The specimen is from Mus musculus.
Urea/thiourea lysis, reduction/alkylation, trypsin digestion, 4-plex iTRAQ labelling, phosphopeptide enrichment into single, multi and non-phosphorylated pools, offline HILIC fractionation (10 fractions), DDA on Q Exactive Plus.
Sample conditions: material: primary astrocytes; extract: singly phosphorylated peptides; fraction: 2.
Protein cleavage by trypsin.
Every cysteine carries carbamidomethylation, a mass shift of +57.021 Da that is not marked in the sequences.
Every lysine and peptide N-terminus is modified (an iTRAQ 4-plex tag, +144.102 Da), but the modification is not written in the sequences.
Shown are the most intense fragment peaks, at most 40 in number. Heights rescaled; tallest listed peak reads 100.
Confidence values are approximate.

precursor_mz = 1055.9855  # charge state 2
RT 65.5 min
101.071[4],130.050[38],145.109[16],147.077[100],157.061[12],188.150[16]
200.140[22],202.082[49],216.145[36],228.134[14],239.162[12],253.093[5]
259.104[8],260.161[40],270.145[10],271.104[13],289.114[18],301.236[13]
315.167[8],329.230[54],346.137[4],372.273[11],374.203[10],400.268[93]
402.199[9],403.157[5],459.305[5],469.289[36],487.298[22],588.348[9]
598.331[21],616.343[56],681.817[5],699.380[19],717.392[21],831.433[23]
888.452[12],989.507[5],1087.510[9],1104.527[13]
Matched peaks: 147.077 = y1 +Q | 260.161 = y2 +I | 374.203 = y3 +N | 216.145 = b1 +A | 329.230 = b2 +L | 400.268 = b3 +A | 487.298 = b4 +S | 616.343 = b5 +E | 717.392 = b6 +T | 831.433 = b7 +N | 888.452 = b8 +G | 989.507 = b9 +T | 1104.527 = b10 +D | 130.050 = y1-NH3 | 469.289 = b4-H2O | 598.331 = b5-H2O | 699.380 = b6-H2O | 1087.510 = b10-NH3 | 188.150 = a1 | 301.236 = a2 | 372.273 = a3 | 459.305 = a4 | 588.348 = a5 | 200.140 = int NI-CO | 202.082 = int SN | 228.134 = int NI | 259.104 = int SNG | 271.104 = int SNS-H2O | 289.114 = int SNS | 315.167 = int SNI | 346.137 = int SNGS | 402.199 = int SSNI | 403.157 = int NSSN | 101.071 = imm Q | 145.109 = whole tag
Best candidate: ALASETNGTDSNGSNSSNIQ (0.99)
Formula: C79[13C]3H135N26[15N]O38
Calculated monoisotopic mass: 2109.9532 Da
Error: +1.5 ppm
Matched intensity: 95%
Backbone bonds with an ion: 13 of 19
Source protein: Protein phosphatase 3 catalytic subunit alpha (Ppp3ca, P63328)
Position in protein: 502-521
Observed mass: 2109.956 Da
Order not shown by the fragments: S11-S17